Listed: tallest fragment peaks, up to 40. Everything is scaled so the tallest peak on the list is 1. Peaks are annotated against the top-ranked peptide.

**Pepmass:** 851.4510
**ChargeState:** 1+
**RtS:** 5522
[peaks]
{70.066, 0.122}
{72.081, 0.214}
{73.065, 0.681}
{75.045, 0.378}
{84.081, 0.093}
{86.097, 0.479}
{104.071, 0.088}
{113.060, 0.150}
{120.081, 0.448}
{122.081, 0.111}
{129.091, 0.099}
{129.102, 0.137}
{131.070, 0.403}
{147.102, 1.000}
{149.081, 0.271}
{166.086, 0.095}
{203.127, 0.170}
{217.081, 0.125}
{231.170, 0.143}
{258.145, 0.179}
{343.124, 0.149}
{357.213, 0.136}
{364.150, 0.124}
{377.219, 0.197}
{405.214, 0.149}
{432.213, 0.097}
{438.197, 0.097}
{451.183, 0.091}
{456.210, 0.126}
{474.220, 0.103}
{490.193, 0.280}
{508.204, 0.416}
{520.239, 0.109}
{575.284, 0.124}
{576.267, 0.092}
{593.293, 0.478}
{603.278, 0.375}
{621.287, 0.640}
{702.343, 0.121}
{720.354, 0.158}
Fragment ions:
- y2 +VL, 231.170
- b2 +TD, 217.081
- b3 +F, 364.150
- b4 +S, 451.183
- b5 +G, 508.204
- b6 +I, 621.287
- b7 +V, 720.354
- b5-H2O, 490.193
- b6-H2O, 603.278
- b7-H2O, 702.343
- a6, 593.293
- int(SGI), 258.145
- int(SGIV), 357.213
- int(FSGI), 405.214
- imm(V), 72.081
- imm(L/I), 86.097
- imm(F), 120.081
Proposed sequence: TDFSGIVL
Conf.: confident, 99%
Modified residues: none
Chemical formula: C39H62N8O13
Calculated monoisotopic mass: 850.4436 Da
Error: +0.1 ppm
Intensity explained: 48%
Bonds covered: 6 of 7
From protein: General transcription factor 3C polypeptide 3 (GTF3C3, Q9Y5Q9)
Taxon: Homo sapiens

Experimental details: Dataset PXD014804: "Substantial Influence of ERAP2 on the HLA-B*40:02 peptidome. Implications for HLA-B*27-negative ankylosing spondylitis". Sample from Homo sapiens. Experimental condition: strain: HMy2.C1R transfected with HLA-B*40:02; material: B lymphoblastoid cells; extract: HLA class I-bound peptides (W6/32 immunoaffinity, acid elution). Proteolytic digestion was not part of the sample preparation. Instrument: Q Exactive, HCD.